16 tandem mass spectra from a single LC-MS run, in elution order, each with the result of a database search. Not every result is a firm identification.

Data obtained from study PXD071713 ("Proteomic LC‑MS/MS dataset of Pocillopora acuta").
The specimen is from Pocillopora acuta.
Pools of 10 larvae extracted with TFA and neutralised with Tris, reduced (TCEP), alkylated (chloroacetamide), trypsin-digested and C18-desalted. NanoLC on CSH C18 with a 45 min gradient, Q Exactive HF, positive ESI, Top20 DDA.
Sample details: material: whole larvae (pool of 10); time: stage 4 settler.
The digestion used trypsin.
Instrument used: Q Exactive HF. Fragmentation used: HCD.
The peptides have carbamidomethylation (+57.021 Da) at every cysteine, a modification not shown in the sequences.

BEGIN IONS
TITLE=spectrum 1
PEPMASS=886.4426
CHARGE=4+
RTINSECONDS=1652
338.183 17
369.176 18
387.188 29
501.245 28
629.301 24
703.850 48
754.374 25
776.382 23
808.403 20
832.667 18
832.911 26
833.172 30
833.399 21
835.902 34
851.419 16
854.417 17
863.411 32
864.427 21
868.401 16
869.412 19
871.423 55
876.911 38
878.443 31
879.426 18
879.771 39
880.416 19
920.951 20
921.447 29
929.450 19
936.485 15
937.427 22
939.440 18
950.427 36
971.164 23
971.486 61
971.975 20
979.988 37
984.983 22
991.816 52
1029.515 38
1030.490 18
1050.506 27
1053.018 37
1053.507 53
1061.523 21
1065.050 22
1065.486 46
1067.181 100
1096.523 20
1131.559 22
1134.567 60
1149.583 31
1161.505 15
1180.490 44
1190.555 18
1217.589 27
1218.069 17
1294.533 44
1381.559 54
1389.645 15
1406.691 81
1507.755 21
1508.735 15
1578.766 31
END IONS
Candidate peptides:
#1 TLKPEPVSEKGDGVYTVAYTPEDEGRYTVNVK as its M+1 isotope, 90%
Formula: C157H245N39O54
Theoretical neutral mass: 3540.7624 Da
Observed mass: 3541.741 Da (M+1 peak)
Residues the ladder does not order: T1-L2, P4-E5, P6-E9, K10-V14, P21-E24, G25-V29, N30-K32
Fragment ions: 703.850 [y12(2+)] | 754.374 [y13(2+)] | 832.667 [y30(4+)] | 832.911 [y30(4+) 13C] | 835.902 [y14(2+)] | 854.417 [y23(3+)] | 869.412 [b24(3+)] | 871.423 [y15(2+)] | 920.951 [y16(2+)] | 921.447 [y16(2+) 13C] | 936.485 [b18(2+)] | 971.486 [y17(2+)] | 991.816 [y27(3+)] | 1053.018 [y18(2+)] | 1061.523 [b29(3+)] | 1067.181 [y29(3+)] | 1389.645 [y12-NH3] | 1406.691 [y12] | 1507.755 [y13]

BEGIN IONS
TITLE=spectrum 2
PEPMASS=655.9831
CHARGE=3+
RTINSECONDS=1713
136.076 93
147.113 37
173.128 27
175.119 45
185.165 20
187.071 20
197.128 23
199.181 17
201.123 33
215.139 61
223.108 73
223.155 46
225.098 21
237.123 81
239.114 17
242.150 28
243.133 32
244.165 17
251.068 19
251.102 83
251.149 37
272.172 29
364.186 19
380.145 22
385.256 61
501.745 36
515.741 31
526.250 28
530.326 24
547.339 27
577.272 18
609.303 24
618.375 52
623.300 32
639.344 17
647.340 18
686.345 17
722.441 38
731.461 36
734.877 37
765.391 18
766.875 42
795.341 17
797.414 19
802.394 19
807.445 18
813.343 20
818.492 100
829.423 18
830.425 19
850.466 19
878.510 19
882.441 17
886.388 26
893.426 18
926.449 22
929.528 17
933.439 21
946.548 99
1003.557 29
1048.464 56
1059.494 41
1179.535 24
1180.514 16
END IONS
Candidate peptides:
#1 LENESLVSSAEDAYTHAK as its M+2 isotope, 35%
Observed mass: 1964.927 Da (M+2 peak)
Fragment ions: 136.076 [immonium Y] | 147.113 [y1] | 201.123 [y2-NH3] | 215.139 [a2] | 243.133 [b2] | 686.345 [b6] | 1179.535 [y11]

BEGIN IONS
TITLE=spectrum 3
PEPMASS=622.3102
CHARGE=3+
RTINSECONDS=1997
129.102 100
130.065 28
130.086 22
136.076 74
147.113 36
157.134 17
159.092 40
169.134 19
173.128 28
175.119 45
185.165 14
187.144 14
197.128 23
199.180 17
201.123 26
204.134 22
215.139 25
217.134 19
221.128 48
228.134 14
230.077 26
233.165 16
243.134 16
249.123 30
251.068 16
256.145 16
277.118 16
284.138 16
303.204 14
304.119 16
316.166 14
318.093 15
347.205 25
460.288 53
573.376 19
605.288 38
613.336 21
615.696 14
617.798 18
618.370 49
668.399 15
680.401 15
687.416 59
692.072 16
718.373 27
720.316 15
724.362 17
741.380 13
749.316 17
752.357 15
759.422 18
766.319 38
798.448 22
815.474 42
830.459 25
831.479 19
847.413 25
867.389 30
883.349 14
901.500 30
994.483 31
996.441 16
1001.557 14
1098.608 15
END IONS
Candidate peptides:
#1 NNNNHATPWQNLLATR as its M+1 isotope, 80%
#2 NN(+0.98)NNHATPWQNLLATR, 10%
#3 N(+0.98)NNNHATPWQNLLATR, 5%
Deamidation and a 13C precursor both add about 1 Da.
Observed mass: 1863.909 Da (M+1 peak)
Fragment ions (top candidate): 159.092 [immonium W] | 175.119 [y1] | 347.205 [y3] | 460.288 [y4] | 573.376 [y5] | 687.416 [y6] | 766.319 [b7] | 798.448 [y7-NH3] | 815.474 [y7] | 1001.557 [y8] | 1098.608 [y9]

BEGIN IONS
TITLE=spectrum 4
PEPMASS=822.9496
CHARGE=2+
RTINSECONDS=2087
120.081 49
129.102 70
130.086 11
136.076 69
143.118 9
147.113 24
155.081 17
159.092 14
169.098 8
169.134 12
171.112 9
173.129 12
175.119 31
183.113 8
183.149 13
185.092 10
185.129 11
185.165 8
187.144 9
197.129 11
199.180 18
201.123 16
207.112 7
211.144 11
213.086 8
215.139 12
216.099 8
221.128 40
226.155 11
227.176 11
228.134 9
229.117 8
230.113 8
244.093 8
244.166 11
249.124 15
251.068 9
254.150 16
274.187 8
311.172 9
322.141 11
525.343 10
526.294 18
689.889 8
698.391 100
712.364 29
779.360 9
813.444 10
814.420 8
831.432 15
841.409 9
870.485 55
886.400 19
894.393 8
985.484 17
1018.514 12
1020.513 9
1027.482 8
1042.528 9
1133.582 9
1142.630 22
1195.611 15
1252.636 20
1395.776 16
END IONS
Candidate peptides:
#1 TFPGVGSKPGLEIWR as its M+1 isotope, 60%
Observed mass: 1643.885 Da (M+1 peak)
Fragment ions: 120.081 [immonium F] | 159.092 [immonium W] | 175.119 [y1] | 221.128 [a2] | 249.124 [b2] | 254.150 [internal PGV] | 311.172 [internal PGVG] | 698.391 [y13(2+)] | 813.444 [prec-H2O(2+)] | 870.485 [y7] | 1142.630 [y10] | 1395.776 [y13]

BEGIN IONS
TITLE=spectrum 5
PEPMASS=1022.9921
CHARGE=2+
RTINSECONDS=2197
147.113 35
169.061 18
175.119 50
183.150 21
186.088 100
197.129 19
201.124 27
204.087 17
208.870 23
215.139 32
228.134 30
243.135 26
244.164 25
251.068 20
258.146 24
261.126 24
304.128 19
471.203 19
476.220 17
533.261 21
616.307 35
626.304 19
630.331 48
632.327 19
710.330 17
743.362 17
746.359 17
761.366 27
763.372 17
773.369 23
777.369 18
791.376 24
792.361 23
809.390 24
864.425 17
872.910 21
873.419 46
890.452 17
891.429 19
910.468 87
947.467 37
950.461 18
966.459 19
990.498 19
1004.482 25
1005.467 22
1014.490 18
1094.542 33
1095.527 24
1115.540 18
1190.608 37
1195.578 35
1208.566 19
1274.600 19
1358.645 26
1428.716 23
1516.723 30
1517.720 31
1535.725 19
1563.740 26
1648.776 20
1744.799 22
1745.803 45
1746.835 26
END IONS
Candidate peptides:
#1 ANIPMGTYTFSVEVEEQK as its M+2 isotope, 99%
Formula: C90H139N21O31S
Theoretical neutral mass: 2041.9667 Da
Observed mass: 2043.970 Da (M+2 peak)
Residues the ladder does not order: A1-N2, P4-M5, G6-T7, S11-V12, E15-Q17
Fragment ions: 147.113 [y1] | 169.061 [b2-NH3] | 186.088 [b2] | 258.146 [y2-NH3] | 533.261 [y4] | 632.327 [y5] | 743.362 [y6-H2O] | 761.366 [y6] | 872.910 [y15(2+)] | 873.419 [y15(2+) 13C] | 947.467 [y8] | 1094.542 [y9] | 1195.578 [y10] | 1358.645 [y11] | 1516.723 [y13] | 1517.720 [y13 13C] | 1744.799 [y15] | 1745.803 [y15 13C]

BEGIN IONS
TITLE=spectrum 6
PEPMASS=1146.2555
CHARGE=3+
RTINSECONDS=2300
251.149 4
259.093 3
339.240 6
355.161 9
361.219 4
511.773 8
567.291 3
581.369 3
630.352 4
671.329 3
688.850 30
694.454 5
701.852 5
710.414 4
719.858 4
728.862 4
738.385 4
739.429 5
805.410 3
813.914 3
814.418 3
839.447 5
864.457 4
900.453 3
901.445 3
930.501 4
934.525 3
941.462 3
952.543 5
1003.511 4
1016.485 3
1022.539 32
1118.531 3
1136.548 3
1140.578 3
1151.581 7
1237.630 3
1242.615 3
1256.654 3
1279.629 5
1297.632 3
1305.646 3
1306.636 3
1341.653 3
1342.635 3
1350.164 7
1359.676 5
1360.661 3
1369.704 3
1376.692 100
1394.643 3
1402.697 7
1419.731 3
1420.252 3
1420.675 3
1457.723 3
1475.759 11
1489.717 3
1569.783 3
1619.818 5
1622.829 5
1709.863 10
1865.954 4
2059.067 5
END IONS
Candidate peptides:
#1 EEPLKLEITSDNSLGVSFVPQEPGEHQISVR as its M+2 isotope, 99%
Formula: C150H240N40O52
Theoretical neutral mass: 3433.7365 Da
Observed mass: 3435.745 Da (M+2 peak)
Residues the ladder does not order: P3-K5, T9-S13, P23-E25, H26-I28, S29-R31
Fragment ions: 259.093 [b2] | 339.240 [internal PLK] | 355.161 [internal PQE] | 361.219 [y3] | 511.773 [y9(2+)] | 567.291 [y10-H2O(2+)] | 581.369 [internal PLKLE] | 688.850 [y12(2+)] | 694.454 [internal PLKLEI] | 710.414 [b6] | 719.858 [b13-H2O(2+)] | 728.862 [b13(2+)] | 738.385 [y13(2+)] | 739.429 [y6] | 805.410 [b15-NH3(2+)] | 813.914 [b15(2+)] | 814.418 [b15(2+) 13C] | 839.447 [b7] | 934.525 [b8-H2O] | 952.543 [b8] | 1022.539 [y9] | 1151.581 [y10] | 1237.630 [b11-H2O] | 1279.629 [y11] | 1359.676 [y12-NH3] | 1376.692 [y12] | 1419.731 [y26(2+)] | 1475.759 [y13] | 1569.783 [b14] | 1622.829 [y14] | 1709.863 [y15] | 1865.954 [y17] | 2059.067 [b19]

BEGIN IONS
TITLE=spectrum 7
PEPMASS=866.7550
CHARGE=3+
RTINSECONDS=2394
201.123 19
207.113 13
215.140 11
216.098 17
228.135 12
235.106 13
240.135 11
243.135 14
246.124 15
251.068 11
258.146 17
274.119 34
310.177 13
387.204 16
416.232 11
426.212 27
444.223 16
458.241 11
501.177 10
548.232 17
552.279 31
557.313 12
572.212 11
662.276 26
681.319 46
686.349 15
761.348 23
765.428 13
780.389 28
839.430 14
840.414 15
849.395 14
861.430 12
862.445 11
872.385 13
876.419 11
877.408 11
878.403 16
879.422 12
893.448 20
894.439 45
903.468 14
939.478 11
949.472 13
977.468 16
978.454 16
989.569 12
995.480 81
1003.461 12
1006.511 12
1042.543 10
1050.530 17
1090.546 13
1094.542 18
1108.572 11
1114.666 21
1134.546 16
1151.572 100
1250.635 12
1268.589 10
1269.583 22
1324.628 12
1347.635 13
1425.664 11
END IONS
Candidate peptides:
#1 AVSWIEPTFSDNVGVTNVENQYK as its M+1 isotope, 95%
Formula: C116H173N29O39
Theoretical neutral mass: 2596.2445 Da
Observed mass: 2597.243 Da (M+1 peak)
Residues the ladder does not order: A1-S3, P7-N12, N20-Q21, Y22-K23
Fragment ions: 201.123 [internal VT] | 207.113 [internal FS-CO] | 215.140 [internal IE-CO] | 216.098 [internal TN] | 235.106 [internal FS] | 240.135 [b3-H2O] | 243.135 [internal IE] | 246.124 [internal SW-CO] | 258.146 [b3] | 274.119 [internal SW] | 310.177 [y2] | 387.204 [internal SWI] | 416.232 [a4] | 426.212 [b4-H2O] | 444.223 [b4] | 548.232 [internal PTFSD] | 552.279 [y4] | 557.313 [b5] | 662.276 [internal PTFSDN] | 681.319 [y5] | 686.349 [b6] | 780.389 [y6] | 876.419 [y7-H2O] | 877.408 [y7-NH3] | 894.439 [y7] | 977.468 [y8-H2O] | 978.454 [y8-NH3] | 995.480 [y8] | 1094.542 [y9] | 1134.546 [y10-NH3] | 1151.572 [y10] | 1250.635 [y11] | 1347.635 [b12]

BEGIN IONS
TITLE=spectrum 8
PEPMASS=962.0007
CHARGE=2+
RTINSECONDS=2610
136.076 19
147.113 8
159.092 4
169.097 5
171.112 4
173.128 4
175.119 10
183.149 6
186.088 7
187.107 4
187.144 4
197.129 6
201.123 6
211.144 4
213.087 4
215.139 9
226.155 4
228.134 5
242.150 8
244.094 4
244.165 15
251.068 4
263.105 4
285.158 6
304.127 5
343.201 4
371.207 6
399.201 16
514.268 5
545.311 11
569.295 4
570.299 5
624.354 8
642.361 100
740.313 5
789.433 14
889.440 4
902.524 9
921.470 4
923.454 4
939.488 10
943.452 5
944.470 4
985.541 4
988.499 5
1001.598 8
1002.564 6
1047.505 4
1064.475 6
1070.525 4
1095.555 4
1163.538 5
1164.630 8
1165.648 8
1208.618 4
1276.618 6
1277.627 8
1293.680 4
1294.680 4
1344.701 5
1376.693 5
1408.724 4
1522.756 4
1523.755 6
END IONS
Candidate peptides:
#1 GALTGNNEYVLFPPGFPK as its M+2 isotope, 70%
#2 GALTGNN(+0.98)EYVLFPPGFPK as its M+1 isotope, 30%
Deamidation and a 13C precursor both add about 1 Da.
Observed mass: 1921.987 Da (M+2 peak)
Fragment ions (top candidate): 136.076 [immonium Y] | 147.113 [y1] | 187.144 [internal LT-CO] | 197.129 [internal LT-H2O] | 215.139 [internal LT] | 226.155 [y2-H2O] | 242.150 [b3] | 244.094 [internal NE] | 244.165 [y2] | 343.201 [b4] | 514.268 [b6] | 545.311 [y5] | 642.361 [y6] | 740.313 [b8-NH3] | 789.433 [y7] | 902.524 [y8] | 1001.598 [y9] | 1164.630 [y10] | 1293.680 [y11] | 1294.680 [y11 13C] | 1376.693 [b13]

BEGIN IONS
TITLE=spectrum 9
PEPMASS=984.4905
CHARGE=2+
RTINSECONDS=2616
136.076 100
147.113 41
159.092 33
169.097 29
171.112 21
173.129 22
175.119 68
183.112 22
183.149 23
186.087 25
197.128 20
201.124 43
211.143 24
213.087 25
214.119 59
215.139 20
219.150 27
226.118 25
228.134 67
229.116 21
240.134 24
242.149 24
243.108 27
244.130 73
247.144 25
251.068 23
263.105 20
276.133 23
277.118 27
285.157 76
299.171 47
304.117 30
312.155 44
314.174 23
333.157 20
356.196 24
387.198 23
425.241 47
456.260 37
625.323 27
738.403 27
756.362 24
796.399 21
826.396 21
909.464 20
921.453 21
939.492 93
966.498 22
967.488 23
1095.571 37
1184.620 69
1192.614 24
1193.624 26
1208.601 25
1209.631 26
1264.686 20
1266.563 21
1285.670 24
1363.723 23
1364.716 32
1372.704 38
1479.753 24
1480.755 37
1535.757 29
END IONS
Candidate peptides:
#1 VNAFYSTPTTYLDALYK as its M+1 isotope, 90%
Formula: C93H135N19O28
Theoretical neutral mass: 1965.9724 Da
Observed mass: 1966.966 Da (M+1 peak)
Residues the ladder does not order: V1-N2, P8-Y16
Fragment ions: 136.076 [immonium Y] | 147.113 [y1] | 214.119 [b2] | 285.157 [b3] | 333.157 [internal NAF] | 1184.620 [y10] | 1285.670 [y11] | 1372.704 [y12] | 1535.757 [y13]

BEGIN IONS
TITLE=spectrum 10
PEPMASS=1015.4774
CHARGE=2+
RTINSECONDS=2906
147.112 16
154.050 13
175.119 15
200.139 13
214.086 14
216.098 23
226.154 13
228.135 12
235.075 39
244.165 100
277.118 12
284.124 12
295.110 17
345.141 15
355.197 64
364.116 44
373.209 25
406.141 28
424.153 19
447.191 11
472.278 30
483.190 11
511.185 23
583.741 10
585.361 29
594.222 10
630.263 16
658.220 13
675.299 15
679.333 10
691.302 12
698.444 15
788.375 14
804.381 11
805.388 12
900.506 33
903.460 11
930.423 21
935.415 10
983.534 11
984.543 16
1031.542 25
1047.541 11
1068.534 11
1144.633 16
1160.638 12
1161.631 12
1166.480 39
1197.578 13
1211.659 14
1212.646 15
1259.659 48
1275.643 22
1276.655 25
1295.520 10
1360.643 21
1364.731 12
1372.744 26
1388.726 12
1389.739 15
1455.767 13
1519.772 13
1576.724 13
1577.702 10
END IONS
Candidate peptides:
#1 SM(+15.99)EYMIDLMSDIIVEPK, 90%
#2 SMEYM(+15.99)IDLMSDIIVEPK, 10%
Too few site-determining ions to place the modification firmly.
Formula: C88H144N18O30S3
Theoretical neutral mass: 2028.9458 Da
Observed mass: 2028.940 Da
Residues the ladder does not order: S1-M2, Y4-M5, S10-D11
Fragment ions (top candidate): 147.112 [y1] | 226.154 [y2-H2O] | 235.075 [b2] | 244.165 [y2] | 295.110 [internal YM] | 355.197 [y3-H2O] | 364.116 [b3] | 373.209 [y3] | 406.141 [internal EYM-H2O] | 424.153 [internal EYM] | 447.191 [internal DLMS] | 472.278 [y4] | 585.361 [y5] | 594.222 [b5-CH4SO] | 658.220 [b5] | 698.444 [y6] | 900.506 [y8] | 935.415 [b8-CH4SO] | 1031.542 [y9] | 1144.633 [y10] | 1259.659 [y11] | 1372.744 [y12]

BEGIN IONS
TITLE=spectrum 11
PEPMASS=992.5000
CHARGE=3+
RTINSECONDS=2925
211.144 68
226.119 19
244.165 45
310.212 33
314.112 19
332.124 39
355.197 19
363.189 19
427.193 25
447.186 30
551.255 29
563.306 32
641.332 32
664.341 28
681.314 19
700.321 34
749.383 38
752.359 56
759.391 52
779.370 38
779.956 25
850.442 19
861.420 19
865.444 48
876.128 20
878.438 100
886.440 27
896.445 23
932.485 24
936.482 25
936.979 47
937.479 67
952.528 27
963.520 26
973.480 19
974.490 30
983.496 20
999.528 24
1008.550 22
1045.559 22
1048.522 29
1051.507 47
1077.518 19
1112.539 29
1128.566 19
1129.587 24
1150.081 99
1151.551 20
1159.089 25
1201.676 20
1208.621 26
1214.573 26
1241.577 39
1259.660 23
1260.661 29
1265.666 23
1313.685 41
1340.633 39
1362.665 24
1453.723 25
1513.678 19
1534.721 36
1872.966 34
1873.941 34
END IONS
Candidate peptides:
#1 DSFPLVW(+15.99)ELPLKGDSFELHWSITDK, 90%
Formula: C140H203N31O41
Theoretical neutral mass: 2974.4753 Da
Observed mass: 2974.478 Da
Residues the ladder does not order: D1-F3, E8-L9, P10-L11, G13-D14, S15-F16, S21-I22, T23-K25
Fragment ions: 310.212 [internal PLV] | 332.124 [b3-H2O] | 363.189 [y3] | 447.186 [b4] | 563.306 [y5] | 641.332 [b6-H2O] | 749.383 [y6] | 861.420 [b7] | 876.128 [y22(3+)] | 886.440 [y7] | 936.979 [y16(2+)] | 937.479 [y16(2+) 13C] | 999.528 [y8] | 1128.566 [y9] | 1150.081 [y19-H2O(2+)] | 1159.089 [y19(2+)] | 1208.621 [y20(2+)] | 1313.685 [b11] | 1362.665 [y11] | 1534.721 [y13] | 1872.966 [y16]

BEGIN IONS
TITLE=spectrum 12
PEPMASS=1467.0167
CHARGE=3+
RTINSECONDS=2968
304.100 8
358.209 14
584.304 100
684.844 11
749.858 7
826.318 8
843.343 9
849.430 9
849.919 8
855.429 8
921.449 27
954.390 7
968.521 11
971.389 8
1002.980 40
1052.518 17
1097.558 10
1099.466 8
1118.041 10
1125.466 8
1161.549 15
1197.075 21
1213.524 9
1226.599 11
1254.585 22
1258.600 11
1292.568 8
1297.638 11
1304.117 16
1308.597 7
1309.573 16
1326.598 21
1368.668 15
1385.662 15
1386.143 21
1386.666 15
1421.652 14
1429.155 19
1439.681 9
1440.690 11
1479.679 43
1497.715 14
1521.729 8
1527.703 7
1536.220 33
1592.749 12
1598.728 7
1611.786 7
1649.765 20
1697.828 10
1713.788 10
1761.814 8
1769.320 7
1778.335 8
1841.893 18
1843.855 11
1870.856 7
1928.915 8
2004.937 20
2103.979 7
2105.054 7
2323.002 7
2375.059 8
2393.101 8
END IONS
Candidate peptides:
#1 ALQDDNGEQQNIITSYVDASMVYGSSLEAAEELRDPENPK as its M+2 isotope, 99%
Formula: C185H290N50O72S
Theoretical neutral mass: 4396.0289 Da
Observed mass: 4398.028 Da (M+2 peak)
Residues the ladder does not order: A1-N6, G7-E8, G24-S25, S26-L27, R34-D35, P36-E37, N38-K40
Fragment ions: 358.209 [y3] | 584.304 [y5] | 684.844 [y12(2+)] | 826.318 [b8-NH3] | 843.343 [b8] | 849.430 [y15(2+)] | 855.429 [y7] | 921.449 [y17(2+)] | 954.390 [b9-NH3] | 968.521 [y8] | 971.389 [b9] | 1002.980 [y18(2+)] | 1052.518 [y19(2+)] | 1097.558 [y9] | 1099.466 [b10] | 1118.041 [y20(2+)] | 1161.549 [y21(2+)] | 1197.075 [y22(2+)] | 1213.524 [b11] | 1226.599 [y10] | 1254.585 [y23(2+)] | 1297.638 [y11] | 1304.117 [y24(2+)] | 1308.597 [b12-H2O] | 1309.573 [b12-NH3] | 1326.598 [b12] | 1368.668 [y12] | 1385.662 [y25(2+)] | 1421.652 [b13-H2O] | 1429.155 [y26(2+)] | 1439.681 [b13] | 1440.690 [b13 13C] | 1479.679 [y27(2+)] | 1497.715 [y13] | 1527.703 [y28-NH3(2+)] | 1536.220 [y28(2+)] | 1592.749 [y29(2+)] | 1649.765 [y30(2+)] | 1697.828 [y15] | 1769.320 [y32-NH3(2+)] | 1841.893 [y17] | 1870.856 [y34(2+)] | 2004.937 [b18] | 2103.979 [y19] | 2375.059 [b22-H2O] | 2393.101 [b22]

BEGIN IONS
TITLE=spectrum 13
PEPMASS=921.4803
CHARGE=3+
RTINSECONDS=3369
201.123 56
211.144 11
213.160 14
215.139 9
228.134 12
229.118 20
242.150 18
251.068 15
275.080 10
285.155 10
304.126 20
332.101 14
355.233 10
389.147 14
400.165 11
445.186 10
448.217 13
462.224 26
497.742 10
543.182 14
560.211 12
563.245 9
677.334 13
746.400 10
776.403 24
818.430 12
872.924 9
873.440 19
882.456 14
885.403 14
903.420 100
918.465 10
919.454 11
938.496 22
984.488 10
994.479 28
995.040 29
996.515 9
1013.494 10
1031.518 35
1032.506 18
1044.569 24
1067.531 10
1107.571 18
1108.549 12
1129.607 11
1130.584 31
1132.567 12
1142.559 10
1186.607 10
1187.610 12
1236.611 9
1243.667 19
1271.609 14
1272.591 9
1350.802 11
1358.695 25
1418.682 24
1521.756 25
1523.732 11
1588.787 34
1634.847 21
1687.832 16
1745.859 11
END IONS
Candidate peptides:
#1 DLCNGLVLLQLYDIVKPGSVDWDK as its M+2 isotope, 95%
Formula: C125H198N30O38S
Theoretical neutral mass: 2759.4204 Da
Observed mass: 2761.419 Da (M+2 peak)
Residues the ladder does not order: D1-L2, N4-G5, L9-Q10, P17-V20, W22-K24
Fragment ions: 201.123 [a2] | 213.160 [internal LV] | 229.118 [b2] | 242.150 [internal LQ] | 275.080 [internal CN] | 285.155 [internal NGL] | 332.101 [internal CNG] | 355.233 [internal LLQ] | 389.147 [b3] | 445.186 [internal LCNG] | 448.217 [y3] | 543.182 [b5-NH3] | 560.211 [b5] | 563.245 [y4] | 873.440 [y15-NH3(2+)] | 885.403 [y8-H2O] | 903.420 [y8] | 938.496 [y16(2+)] | 995.040 [y17(2+)] | 1013.494 [y9-H2O] | 1031.518 [y9] | 1044.569 [y18(2+)] | 1130.584 [y10] | 1243.667 [y11] | 1358.695 [y12] | 1521.756 [y13] | 1634.847 [y14] | 1745.859 [y15-NH3]

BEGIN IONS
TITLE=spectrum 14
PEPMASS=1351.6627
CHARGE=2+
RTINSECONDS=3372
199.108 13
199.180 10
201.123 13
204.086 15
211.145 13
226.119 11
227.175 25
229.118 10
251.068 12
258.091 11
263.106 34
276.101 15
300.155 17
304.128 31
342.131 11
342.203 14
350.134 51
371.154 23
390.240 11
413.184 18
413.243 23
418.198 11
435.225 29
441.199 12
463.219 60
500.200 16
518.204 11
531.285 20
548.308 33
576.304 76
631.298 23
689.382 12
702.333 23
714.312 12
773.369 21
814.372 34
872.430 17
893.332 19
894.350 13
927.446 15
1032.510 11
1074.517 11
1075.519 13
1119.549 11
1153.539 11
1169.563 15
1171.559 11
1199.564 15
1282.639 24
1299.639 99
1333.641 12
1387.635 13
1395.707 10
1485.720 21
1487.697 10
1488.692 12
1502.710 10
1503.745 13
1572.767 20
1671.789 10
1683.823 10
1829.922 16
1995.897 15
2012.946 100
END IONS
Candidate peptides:
#1 YADILIPEDVSWPQFIYQNFDK as its M+1 isotope, 99%
Formula: C129H181N27O37
Theoretical neutral mass: 2700.3112 Da
Observed mass: 2701.311 Da (M+1 peak)
Residues the ladder does not order: Y1-D3, P7-D9, P13-Q14, Y17-K22
Fragment ions: 300.155 [internal ADI] | 342.131 [internal PED] | 342.203 [internal DIL] | 350.134 [b3] | 435.225 [a4] | 441.199 [internal PEDV] | 463.219 [b4] | 548.308 [a5] | 576.304 [b5] | 689.382 [b6] | 714.312 [internal PEDVSW] | 814.372 [y6] | 927.446 [y7] | 1074.517 [y8] | 1075.519 [y8 13C] | 1299.639 [y10] | 1485.720 [y11] | 1572.767 [y12] | 1671.789 [y13] | 1995.897 [y16-NH3] | 2012.946 [y16]

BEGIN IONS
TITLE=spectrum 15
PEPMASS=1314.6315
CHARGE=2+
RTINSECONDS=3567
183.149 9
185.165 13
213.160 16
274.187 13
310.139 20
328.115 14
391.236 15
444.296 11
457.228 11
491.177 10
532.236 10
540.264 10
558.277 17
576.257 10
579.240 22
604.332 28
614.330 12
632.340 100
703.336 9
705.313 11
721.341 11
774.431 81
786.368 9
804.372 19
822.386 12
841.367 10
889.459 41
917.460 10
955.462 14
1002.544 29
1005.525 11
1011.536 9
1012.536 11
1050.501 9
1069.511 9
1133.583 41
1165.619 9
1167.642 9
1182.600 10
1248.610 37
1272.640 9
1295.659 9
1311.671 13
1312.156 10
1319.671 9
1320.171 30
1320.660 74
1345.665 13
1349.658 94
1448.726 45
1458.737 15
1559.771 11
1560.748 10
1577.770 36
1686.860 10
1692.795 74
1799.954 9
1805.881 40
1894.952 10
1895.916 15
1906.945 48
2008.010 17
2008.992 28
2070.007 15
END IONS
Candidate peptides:
#1 LVEDTYTLDEVTDMLDGLCAVVR as its M+1 isotope, 99%
Formula: C112H183N27O41S2
Theoretical neutral mass: 2626.2506 Da
Observed mass: 2627.248 Da (M+1 peak)
Residues the ladder does not order: L1-V2, E3-D4, G17-C19, A20-V21, V22-R23
Fragment ions: 185.165 [a2] | 213.160 [b2] | 274.187 [y2] | 444.296 [y4] | 457.228 [b4] | 540.264 [b5-H2O] | 558.277 [b5] | 703.336 [b6-H2O] | 721.341 [b6] | 774.431 [y7] | 804.372 [b7-H2O] | 822.386 [b7] | 889.459 [y8] | 917.460 [b8-H2O] | 1002.544 [y9] | 1050.501 [b9] | 1133.583 [y10] | 1248.610 [y11] | 1349.658 [y12] | 1448.726 [y13] | 1559.771 [y14-H2O] | 1560.748 [y14-NH3] | 1577.770 [y14] | 1692.795 [y15] | 1805.881 [y16] | 1906.945 [y17] | 2070.007 [y18]

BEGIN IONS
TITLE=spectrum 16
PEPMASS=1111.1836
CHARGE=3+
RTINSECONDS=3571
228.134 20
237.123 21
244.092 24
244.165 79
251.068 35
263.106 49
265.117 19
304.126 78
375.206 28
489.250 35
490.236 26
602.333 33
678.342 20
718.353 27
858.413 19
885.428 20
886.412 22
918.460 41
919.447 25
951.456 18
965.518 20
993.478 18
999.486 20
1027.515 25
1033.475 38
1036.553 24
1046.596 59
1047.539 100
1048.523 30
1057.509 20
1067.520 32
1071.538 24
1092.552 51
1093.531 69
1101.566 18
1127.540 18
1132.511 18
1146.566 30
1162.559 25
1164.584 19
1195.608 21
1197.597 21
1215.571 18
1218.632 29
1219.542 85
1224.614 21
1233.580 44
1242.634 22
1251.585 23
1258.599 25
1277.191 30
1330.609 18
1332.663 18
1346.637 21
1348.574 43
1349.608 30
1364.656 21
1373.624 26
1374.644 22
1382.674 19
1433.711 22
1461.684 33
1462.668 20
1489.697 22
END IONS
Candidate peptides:
#1 TYTAAGIDEELSLAAESFLEGEDGCVLNMPK as its M+1 isotope, 90%
Formula: C143H224N34O53S2
Theoretical neutral mass: 3329.5319 Da
Observed mass: 3330.529 Da (M+1 peak)
Residues the ladder does not order: T1-Y2, T3-I7, D8-S12, A14-F18, G21-E22, G24-V26, P30-K31
Fragment ions: 237.123 [a2] | 244.165 [y2] | 265.117 [b2] | 375.206 [y3] | 489.250 [y4] | 490.236 [b5-H2O] | 602.333 [y5] | 678.342 [b7] | 918.460 [y8] | 1033.475 [y9] | 1219.542 [y11] | 1233.580 [b12-H2O] | 1251.585 [b12] | 1346.637 [b13-H2O] | 1348.574 [y12] | 1364.656 [b13] | 1374.644 [y25-H2O(2+)] | 1461.684 [y13]